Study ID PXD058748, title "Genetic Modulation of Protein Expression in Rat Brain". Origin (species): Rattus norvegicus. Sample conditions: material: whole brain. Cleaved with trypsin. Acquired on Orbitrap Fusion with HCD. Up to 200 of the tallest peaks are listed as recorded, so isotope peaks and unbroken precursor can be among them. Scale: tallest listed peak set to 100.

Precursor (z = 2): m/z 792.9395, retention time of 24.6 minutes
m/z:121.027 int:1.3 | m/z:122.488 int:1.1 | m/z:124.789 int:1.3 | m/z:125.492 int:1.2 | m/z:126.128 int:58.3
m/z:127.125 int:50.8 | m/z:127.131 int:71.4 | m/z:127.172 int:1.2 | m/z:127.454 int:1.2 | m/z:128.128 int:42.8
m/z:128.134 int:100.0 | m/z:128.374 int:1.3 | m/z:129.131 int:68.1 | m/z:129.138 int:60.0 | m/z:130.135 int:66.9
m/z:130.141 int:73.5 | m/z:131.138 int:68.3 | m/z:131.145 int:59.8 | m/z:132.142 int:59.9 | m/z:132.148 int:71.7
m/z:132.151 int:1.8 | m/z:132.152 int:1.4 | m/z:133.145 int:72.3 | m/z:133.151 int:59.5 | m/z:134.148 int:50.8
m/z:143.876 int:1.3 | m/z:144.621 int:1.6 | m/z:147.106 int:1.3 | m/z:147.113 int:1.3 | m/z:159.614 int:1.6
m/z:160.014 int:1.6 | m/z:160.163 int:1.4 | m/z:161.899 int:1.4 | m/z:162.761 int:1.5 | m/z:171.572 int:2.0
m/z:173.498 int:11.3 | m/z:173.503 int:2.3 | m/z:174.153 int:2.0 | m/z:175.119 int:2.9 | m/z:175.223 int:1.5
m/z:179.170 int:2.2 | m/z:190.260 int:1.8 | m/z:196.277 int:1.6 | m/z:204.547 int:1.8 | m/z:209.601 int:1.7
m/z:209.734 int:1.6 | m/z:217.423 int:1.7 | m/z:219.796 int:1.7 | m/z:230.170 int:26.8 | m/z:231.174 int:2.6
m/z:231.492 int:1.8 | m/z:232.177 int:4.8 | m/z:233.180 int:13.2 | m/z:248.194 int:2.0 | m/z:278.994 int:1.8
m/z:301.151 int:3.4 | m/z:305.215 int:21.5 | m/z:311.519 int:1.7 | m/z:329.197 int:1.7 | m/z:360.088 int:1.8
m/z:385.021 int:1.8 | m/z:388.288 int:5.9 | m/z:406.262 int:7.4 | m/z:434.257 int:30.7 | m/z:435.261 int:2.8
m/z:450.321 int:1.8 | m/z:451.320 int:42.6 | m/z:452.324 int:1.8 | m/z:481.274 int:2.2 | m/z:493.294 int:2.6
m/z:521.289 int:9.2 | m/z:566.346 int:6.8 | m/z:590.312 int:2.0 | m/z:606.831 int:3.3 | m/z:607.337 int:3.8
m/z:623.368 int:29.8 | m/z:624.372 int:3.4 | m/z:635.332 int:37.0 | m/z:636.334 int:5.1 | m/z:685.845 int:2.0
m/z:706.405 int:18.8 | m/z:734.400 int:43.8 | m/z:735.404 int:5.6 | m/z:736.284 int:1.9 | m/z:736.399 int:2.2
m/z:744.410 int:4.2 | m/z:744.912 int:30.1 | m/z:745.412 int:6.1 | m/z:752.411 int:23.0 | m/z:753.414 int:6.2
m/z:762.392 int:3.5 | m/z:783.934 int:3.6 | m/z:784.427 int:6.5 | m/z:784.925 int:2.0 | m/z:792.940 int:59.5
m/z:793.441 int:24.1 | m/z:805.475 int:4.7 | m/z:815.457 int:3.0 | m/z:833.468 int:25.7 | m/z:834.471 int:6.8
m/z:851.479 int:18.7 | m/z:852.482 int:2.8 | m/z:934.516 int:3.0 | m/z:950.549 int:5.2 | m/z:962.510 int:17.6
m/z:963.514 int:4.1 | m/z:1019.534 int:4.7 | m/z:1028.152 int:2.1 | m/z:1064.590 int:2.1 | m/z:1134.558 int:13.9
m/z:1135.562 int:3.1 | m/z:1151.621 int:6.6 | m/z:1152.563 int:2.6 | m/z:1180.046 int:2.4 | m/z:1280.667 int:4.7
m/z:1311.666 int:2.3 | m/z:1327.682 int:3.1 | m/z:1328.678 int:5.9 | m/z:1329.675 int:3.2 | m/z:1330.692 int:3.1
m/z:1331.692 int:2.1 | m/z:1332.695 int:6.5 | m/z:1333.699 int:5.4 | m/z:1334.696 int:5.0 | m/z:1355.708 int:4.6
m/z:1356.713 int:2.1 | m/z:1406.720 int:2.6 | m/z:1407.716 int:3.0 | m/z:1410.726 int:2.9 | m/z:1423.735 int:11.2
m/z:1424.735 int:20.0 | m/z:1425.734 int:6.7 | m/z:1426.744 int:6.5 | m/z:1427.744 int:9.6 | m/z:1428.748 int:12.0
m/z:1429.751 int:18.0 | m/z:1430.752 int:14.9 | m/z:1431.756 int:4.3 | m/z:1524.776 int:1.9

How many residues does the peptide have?
The peptide is 9 residues long.

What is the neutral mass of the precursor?
1583.864 Da; that is (m/z − 1.00728) times 2.

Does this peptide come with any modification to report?
Reportable modification: yes; a TMTpro tag on the N-terminus and a TMTpro tag on K9.

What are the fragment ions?
451.320  y1 +K(tmtpro)
566.346  y2 +D
623.368  y3 +G
752.411  y4 +E
851.479  y5 +V
950.549  y6 +V
1064.590  y7 +N
1151.621  y8 +S
434.257  b1 +(tmtpro)-E
521.289  b2 +S
635.332  b3 +N
734.400  b4 +V
833.468  b5 +V
962.510  b6 +E
1019.534  b7 +G
1134.558  b8 +D
815.457  b5-H2O
406.262  a1
493.294  a2
607.337  a3
706.405  a4
805.475  a5
934.516  a6
783.934  parent-H2O^2
784.427  parent-NH3^2
792.940  parent^2
301.151  int(SNV)
305.215  tag ion
126.128  tag reporter
127.125  tag reporter
127.131  tag reporter
128.128  tag reporter
128.134  tag reporter
129.131  tag reporter
129.138  tag reporter
130.135  tag reporter
130.141  tag reporter
131.138  tag reporter
131.145  tag reporter
132.142  tag reporter
132.148  tag reporter
132.151  tag reporter
132.152  tag reporter
133.145  tag reporter
133.151  tag reporter
134.148  tag reporter
435.261  b1 M+1
452.324  y1 M+1
624.372  y3 M+1
636.334  b3 M+1
735.404  b4 M+1
753.414  y4 M+1
784.925  parent-NH3^2 M+1
793.441  parent^2 M+1
834.471  b5 M+1
852.482  y5 M+1
963.514  b6 M+1
1135.562  b8 M+1

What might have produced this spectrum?
(tmtpro)-ESNVVEGDK(tmtpro)
Match probability: 99%

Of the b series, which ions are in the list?
b1, b2, b3, b4, b5, b6, b7 and b8.

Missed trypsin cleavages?
Missed sites: 0.

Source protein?
Voltage-dependent N-type calcium channel subunit alpha-1B (Cacna1b, Q02294), residues 1005 to 1013 (other genes whose proteins hold it: 1).

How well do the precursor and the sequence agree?
Calc. m/z 792.9399, error -0.5 ppm.